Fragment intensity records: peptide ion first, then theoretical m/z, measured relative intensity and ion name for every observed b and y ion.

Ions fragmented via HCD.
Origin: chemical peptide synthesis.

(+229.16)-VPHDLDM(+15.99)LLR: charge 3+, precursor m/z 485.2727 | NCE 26
175.119 [100] "y1"; 282.179 [450] "b3++"; 288.203 [40] "y2"; 329.239 [190] "b1"; 339.692 [999] "b4++"; 388.720 [20] "y6++"; 396.234 [190] "b5++"; 401.287 [40] "y3"
426.291 [150] "b2"; 446.234 [20] "y7++"; 453.748 [260] "b6++"; 514.763 [10] "y8++"; 527.265 [110] "b7++"; 548.323 [100] "y4"; 583.807 [70] "b8++"; 640.350 [10] "b9++"
663.349 [250] "y5"; 678.377 [30] "b4"; 776.433 [190] "y6"; 891.460 [250] "y7"

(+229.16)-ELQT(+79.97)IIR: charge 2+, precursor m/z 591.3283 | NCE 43
175.119 [999] "y1"; 288.203 [380] "y2"; 359.213 [380] "b1"; 401.287 [80] "y3"; 472.297 [280] "b2"; 600.355 [210] "b3"; 894.453 [40] "b5"

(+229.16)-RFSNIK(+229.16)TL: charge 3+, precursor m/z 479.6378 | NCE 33
132.102 [200] "y1"; 193.639 [178] "b1++"; 233.150 [610] "y2"; 267.173 [78] "b2++"; 310.690 [122] "b3++"; 367.711 [533] "b4++"; 424.253 [255] "b5++"; 526.321 [89] "y7++"
590.407 [999] "y3"; 602.882 [378] "b6++"; 620.372 [55] "b3"; 653.406 [55] "b7++"; 703.492 [200] "y4"; 734.415 [111] "b4"; 817.534 [67] "y5"; 847.499 [111] "b5"
904.567 [44] "y6"

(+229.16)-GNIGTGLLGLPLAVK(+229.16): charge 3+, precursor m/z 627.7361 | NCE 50
287.192 [150] "b1"; 330.236 [60] "y4++"; 376.276 [679] "y1"; 401.235 [679] "b2"; 475.344 [350] "y2"; 514.319 [280] "b3"; 546.381 [450] "y3"; 571.340 [290] "b4"
659.465 [200] "y4"; 672.388 [250] "b5"; 729.409 [999] "b6"; 756.518 [120] "y5"; 842.493 [370] "b7"; 955.577 [70] "b8"; 1012.599 [60] "b9"

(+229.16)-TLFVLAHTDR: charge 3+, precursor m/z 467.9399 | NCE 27
175.119 [300] "y1"; 264.630 [999] "y4++"; 290.146 [60] "y2"; 300.148 [569] "y5++"; 331.218 [40] "b1"; 356.690 [480] "y6++"; 391.194 [490] "y3"; 406.225 [90] "y7++"
444.302 [340] "b2"; 479.759 [20] "y8++"; 506.313 [80] "b7++"; 528.253 [699] "y4"; 556.837 [20] "b8++"; 591.370 [669] "b3"; 599.290 [619] "y5"; 614.350 [80] "b9++"
690.439 [719] "b4"; 712.374 [270] "y6"; 803.523 [180] "b5"; 811.442 [30] "y7"; 874.560 [140] "b6"

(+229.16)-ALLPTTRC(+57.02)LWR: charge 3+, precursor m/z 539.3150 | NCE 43
175.119 [639] "y1"; 301.207 [420] "b1"; 361.198 [110] "y2"; 395.711 [20] "y5++"; 414.291 [999] "b2"; 446.235 [40] "y6++"; 474.282 [80] "y3"; 491.816 [120] "b7++"
496.758 [10] "y7++"; 527.375 [829] "b3"; 545.285 [120] "y8++"; 571.831 [110] "b8++"; 601.827 [60] "y9++"; 628.373 [90] "b9++"; 634.313 [180] "y4"; 658.369 [50] "y10++"
721.413 [60] "b10++"; 725.476 [30] "b5"; 790.414 [10] "y5"; 1089.562 [40] "y8"

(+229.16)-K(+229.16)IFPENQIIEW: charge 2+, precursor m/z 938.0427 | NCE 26
205.097 [20] "y1"; 334.140 [20] "y2"; 447.224 [20] "y3"; 537.342 [20] "b5++"; 587.428 [30] "b1"; 594.363 [40] "b6++"; 658.392 [579] "b7++"; 700.512 [40] "b2"
714.934 [999] "b8++"; 771.476 [829] "b9++"; 835.998 [939] "b10++"; 847.581 [130] "b3"; 1028.505 [40] "y8"; 1073.676 [30] "b5"; 1175.573 [10] "y9"; 1187.719 [30] "b6"
1315.777 [60] "b7"; 1428.861 [80] "b8"; 1541.946 [50] "b9"

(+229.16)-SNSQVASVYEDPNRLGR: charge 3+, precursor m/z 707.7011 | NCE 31
175.119 [48] "y1"; 356.714 [999] "y6++"; 414.228 [71] "y7++"; 646.336 [95] "b4"; 712.421 [48] "y6"; 745.404 [48] "b5"; 816.441 [48] "b6"; 903.473 [71] "b7"
973.992 [24] "b16++"; 1002.542 [48] "b8"; 1294.648 [24] "b10"; 1409.675 [214] "b11"

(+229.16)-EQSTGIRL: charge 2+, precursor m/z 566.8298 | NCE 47
132.102 [80] "y1"; 288.203 [180] "y2"; 359.213 [579] "b1"; 458.309 [90] "y4"; 487.271 [460] "b2"; 501.283 [90] "b7++"; 574.303 [320] "b3"; 646.388 [80] "y6"
675.351 [340] "b4"; 732.373 [999] "b5"; 774.447 [230] "y7"; 845.457 [180] "b6"

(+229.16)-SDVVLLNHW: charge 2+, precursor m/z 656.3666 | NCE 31
205.097 [40] "y1"; 317.202 [30] "b1"; 342.156 [639] "y2"; 432.229 [290] "b2"; 456.199 [160] "y3"; 531.298 [340] "b3"; 554.322 [440] "b8++"; 569.283 [60] "y4"
630.366 [849] "b4"; 682.367 [50] "y5"; 743.450 [999] "b5"; 781.436 [10] "y6"; 856.534 [629] "b6"; 880.504 [20] "y7"; 970.577 [909] "b7"; 1107.636 [20] "b8"

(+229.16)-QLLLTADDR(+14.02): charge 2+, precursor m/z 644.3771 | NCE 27
189.135 [310] "y1"; 304.162 [999] "y2"; 358.229 [140] "b1"; 419.188 [10] "y3"; 471.313 [100] "b2"; 490.226 [20] "y4"; 584.397 [120] "b3"; 591.273 [50] "y5"
697.481 [100] "b4"; 704.357 [70] "y6"; 798.529 [40] "b5"; 817.441 [60] "y7"; 869.566 [20] "b6"; 930.525 [80] "y8"; 984.593 [569] "b7"; 1099.620 [160] "b8"